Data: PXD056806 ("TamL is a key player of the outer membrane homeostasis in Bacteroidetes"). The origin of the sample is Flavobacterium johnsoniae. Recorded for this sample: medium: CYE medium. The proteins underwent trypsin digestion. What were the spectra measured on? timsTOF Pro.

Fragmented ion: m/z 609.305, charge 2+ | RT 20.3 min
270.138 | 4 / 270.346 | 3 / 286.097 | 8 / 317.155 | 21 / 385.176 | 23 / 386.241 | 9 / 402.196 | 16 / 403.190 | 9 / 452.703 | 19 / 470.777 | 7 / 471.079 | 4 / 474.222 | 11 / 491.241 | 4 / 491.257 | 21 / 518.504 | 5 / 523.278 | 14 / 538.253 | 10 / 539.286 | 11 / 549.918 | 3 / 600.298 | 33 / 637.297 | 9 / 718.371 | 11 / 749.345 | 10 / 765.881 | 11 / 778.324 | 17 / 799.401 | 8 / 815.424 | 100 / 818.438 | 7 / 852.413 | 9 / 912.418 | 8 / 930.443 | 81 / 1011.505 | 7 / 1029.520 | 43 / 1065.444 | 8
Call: STVN(deam)PNLTNEK - very high, 99%
Modified residues: deamidation on N4; Bonds covered: 5 of 10; Precursor neutral mass: 1216.595 Da; Order taken from the database: S1-T2, N6-L7, T8-K11
Peak labels: [(385.176, "b4-H2O"), (403.190, "b4"), (474.222, "y4-NH3"), (491.241, "y4"), (600.298, "precursor-H2O++"), (718.371, "y6"), (815.424, "y7"), (930.443, "y8"), (1011.505, "y9-H2O"), (1029.520, "y9")]